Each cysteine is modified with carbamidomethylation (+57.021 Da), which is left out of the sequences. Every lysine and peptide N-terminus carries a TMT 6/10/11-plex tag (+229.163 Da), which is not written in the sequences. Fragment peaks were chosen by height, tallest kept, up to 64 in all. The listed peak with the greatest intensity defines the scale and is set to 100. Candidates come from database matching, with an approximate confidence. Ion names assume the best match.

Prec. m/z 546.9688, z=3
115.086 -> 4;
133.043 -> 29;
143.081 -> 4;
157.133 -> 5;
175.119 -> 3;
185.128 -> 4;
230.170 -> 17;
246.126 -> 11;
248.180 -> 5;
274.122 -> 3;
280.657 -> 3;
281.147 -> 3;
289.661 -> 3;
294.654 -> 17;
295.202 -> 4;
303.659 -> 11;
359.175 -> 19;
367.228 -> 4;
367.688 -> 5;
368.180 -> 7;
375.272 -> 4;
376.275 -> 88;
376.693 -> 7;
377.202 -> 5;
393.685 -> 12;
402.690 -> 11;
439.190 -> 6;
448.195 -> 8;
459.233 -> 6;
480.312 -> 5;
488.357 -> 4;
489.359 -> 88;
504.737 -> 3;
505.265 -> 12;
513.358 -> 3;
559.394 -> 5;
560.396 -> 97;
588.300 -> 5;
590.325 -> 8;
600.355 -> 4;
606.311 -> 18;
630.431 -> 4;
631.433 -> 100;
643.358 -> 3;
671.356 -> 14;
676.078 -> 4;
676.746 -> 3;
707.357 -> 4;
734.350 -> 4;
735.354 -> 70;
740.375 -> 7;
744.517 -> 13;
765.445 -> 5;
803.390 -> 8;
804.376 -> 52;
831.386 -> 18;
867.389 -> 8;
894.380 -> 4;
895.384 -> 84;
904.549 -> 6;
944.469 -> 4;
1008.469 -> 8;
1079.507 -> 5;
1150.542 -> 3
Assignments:
376.275 → y1 +K
489.359 → y2 +L
560.396 → y3 +A
631.433 → y4 +A
744.517 → y5 +I
904.549 → y6 +C
377.202 → b1 +M[+15.9949]
505.265 → b2 +Q
606.311 → b3 +T
735.354 → b4 +E
895.384 → b5 +C
1008.469 → b6 +I
1079.507 → b7 +A
1150.542 → b8 +A
588.300 → b3-H2O
671.356 → b4-CH4SO
831.386 → b5-CH4SO
944.469 → b6-CH4SO
707.357 → a4
867.389 → a5
115.086 → int(AA-CO)
143.081 → int(AA)
157.133 → int(IA-CO)
185.128 → int(IA)
246.126 → int(CI-CO)
274.122 → int(CI)
133.043 → Imm-C(cam)
230.170 → whole tag
Best hit: M[+15.9949]QTECIAALK - very high, 99%
Calculated mass: 1637.8886 Da
Error: -2.5 ppm
Share of listed intensity explained: 73%
Taxon: Chaetomium thermophilum
Measured neutral mass: 1637.885 Da

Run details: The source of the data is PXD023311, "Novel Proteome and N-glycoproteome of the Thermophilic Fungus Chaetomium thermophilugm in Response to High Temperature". Sample origin: Thermochaetoides thermophila. The study asks how the thermophilic fungus Chaetomium thermophilum adapts to high temperature. Mycelia grown for 3 days at the minimum, optimum and maximum growth temperatures (30, 50 and 55 °C) were compared by TMT-labelled quantitative proteomics and HILIC-enriched N-glycoproteomics. Conditions of this sample: strain: CGMCC 3.17990; material: mycelium; medium: CCM medium; time: 3 days growth; temperature: 30, 50 and 55 °C mixed in one TMT set; fraction: 4. Proteins were digested with trypsin. Acquisition details: instrument Q Exactive Plus, fragmentation HCD.